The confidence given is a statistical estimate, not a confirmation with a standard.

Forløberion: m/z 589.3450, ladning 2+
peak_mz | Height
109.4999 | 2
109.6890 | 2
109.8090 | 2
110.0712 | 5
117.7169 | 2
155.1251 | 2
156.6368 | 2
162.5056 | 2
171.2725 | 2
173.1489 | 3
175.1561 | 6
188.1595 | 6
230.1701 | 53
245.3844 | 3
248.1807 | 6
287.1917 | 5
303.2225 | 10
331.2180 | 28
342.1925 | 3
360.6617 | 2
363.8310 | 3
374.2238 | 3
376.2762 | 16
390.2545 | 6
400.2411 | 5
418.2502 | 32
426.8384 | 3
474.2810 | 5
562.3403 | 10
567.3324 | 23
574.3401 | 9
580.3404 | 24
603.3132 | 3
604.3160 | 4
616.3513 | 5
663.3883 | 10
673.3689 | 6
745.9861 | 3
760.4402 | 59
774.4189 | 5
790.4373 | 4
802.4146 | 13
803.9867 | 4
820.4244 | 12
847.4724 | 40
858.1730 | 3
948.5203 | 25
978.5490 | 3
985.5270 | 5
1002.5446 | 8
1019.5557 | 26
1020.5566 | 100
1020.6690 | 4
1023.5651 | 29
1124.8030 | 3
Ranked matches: {"[TMT6plex]-TSPTGEK[TMT6plex]": "99%"}
Formula: C45[13C]8H90N10[15N]2O17 | Calculated mass: 1176.6756 Da | Bonds covered: 6 of 6 | Order not fixed by the main ion series: none
Peak assignments: {"230.17": "cleaved tag", "303.22": "a1", "331.22": "b1", "376.28": "y1", "390.25": "a2", "400.24": "b2-H2O", "418.25": "b2", "562.34": "y3", "580.34": "p-H2O²⁺", "616.35": "b4", "663.39": "y4", "673.37": "b5", "760.44": "y5", "774.42": "a6", "802.41": "b6", "847.47": "y6"}

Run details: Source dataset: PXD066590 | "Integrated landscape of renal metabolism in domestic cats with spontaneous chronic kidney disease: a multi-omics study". Species of origin: Felis catus. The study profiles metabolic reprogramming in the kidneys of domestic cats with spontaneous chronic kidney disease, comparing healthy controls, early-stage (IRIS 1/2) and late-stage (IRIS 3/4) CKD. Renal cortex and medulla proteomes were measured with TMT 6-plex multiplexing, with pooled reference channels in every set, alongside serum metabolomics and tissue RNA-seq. Sample conditions: material: kidney medulla. Enzyme used for proteolysis: trypsin. MS instrument: Orbitrap Fusion Lumos.